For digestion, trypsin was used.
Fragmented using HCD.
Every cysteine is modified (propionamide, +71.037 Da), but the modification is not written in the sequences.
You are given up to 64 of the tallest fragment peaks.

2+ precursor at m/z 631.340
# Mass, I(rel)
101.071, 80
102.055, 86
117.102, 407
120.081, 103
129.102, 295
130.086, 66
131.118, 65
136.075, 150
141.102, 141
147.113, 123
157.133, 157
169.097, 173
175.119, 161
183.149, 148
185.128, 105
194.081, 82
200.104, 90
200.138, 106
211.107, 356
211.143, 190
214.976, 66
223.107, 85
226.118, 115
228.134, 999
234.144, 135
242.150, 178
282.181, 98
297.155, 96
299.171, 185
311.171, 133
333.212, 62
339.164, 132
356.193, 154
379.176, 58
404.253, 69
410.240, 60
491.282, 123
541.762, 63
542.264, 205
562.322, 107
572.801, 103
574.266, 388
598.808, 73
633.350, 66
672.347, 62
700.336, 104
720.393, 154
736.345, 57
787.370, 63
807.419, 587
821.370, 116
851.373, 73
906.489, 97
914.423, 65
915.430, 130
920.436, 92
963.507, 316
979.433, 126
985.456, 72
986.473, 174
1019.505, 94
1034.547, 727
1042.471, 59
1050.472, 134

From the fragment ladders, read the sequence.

Precursor m/z 631.340 at 2+ works out to 1260.665 Da neutral mass.

Here is the y series, read from the C-terminus and starting from water plus a proton (19.018):
y1 147.113: +128.095 = K
y2 234.144: +87.031 = S
y3 333.212: +99.068 = V
y4 404.253: +71.041 = A
y5 491.282: +87.029 = S
y6 562.322: +71.040 = A
y7 633.350: +71.028 = A
y8 720.393: +87.043 = S
y9 807.419: +87.026 = S
y10 906.489: +99.070 = V
y11 963.507: +57.018 = G
y12 1034.547: +71.040 = A
What is left from the last y ion to MH+: 227.13 = a gap that may be A + R, or L/I + N, or Q + V (this step gives no order)

b series, read from the N-terminus, beginning at a proton (1.007):
b2 228.134: +227.127 = a gap that may be A + R, or L/I + N, or Q + V (this step gives no order)
b3 299.171: +71.037 = A
b4 356.193: +57.022 = G

These steps get as far as (227.127 Da)AGVSSAASAVSK, leaving the gaps open.

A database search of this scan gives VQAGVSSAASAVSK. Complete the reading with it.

VQ accounts for the 227.127 gap (calc. 227.127).
The peptide's calculated mass is 1260.667 Da.

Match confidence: almost certain, 99%
What each peak is: 147.11 [y1] | 234.14 [y2] | 333.21 [y3] | 404.25 [y4] | 491.28 [y5] | 562.32 [y6] | 633.35 [y7] | 720.39 [y8] | 807.42 [y9] | 906.49 [y10] | 963.51 [y11] | 1034.55 [y12] | 228.13 [b2] | 299.17 [b3] | 356.19 [b4] | 129.10 [y1-H2O] | 130.09 [y1-NH3] | 572.80 [y13-H2O^2] | 211.11 [b2-NH3] | 339.16 [b4-NH3] | 200.14 [a2] | 200.10 [int QA] | 101.07 [Q immonium]